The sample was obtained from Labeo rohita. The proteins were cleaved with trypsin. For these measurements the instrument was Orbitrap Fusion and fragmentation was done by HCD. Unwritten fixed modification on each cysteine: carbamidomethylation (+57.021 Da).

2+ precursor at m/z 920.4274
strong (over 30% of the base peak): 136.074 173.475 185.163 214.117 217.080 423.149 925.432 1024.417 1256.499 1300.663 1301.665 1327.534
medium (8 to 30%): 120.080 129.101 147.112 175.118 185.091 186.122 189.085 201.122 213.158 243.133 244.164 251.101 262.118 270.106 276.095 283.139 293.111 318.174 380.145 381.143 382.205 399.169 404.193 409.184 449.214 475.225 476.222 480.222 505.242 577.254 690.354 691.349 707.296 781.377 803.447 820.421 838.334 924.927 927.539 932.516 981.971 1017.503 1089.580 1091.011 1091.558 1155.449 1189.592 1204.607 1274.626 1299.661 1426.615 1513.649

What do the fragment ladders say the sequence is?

The neutral mass of the precursor (m/z 920.4274, 2+) is 1838.840 Da.

With water plus a proton (19.018) as the starting point, the y ladder from the C-terminus reads:
y1 147.112: +128.094 = K
y2 244.164: +97.052 = P
y3 404.193: +160.029 = C(+57.02)
y4 505.242: +101.049 = T
y6 707.296: +202.054 = possibly D + S (order not shown)
y7 838.334: +131.038 = M
y8 1024.417: +186.083 = W
y9 1155.449: +131.032 = M
y10 1256.499: +101.050 = T
y11 1327.534: +71.035 = A
y12 1426.615: +99.081 = V
y13 1513.649: +87.034 = S
MH+ minus the last y ion: 326.20 = an unread stretch

Putting the steps together: <326.20>SVATMWM<202.054>TCPK. This is not a full sequence.

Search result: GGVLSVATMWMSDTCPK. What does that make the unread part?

GGVL weighs 326.195, for the gap of 326.20.
SD weighs 202.059, for the gap of 202.054.
Whole peptide: calculated 1838.837 Da, measured 1838.840.

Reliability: 0.99
What each peak is: y1-H2O = 129.10, y1 = 147.11, a3 = 186.12, b3 = 214.12, y2 = 244.16, y3 = 404.19, y4 = 505.24, y6 = 707.30, y7 = 838.33, y8 = 1024.42, y9 = 1155.45, y10 = 1256.50, y11 = 1327.53, y12 = 1426.62, y13 = 1513.65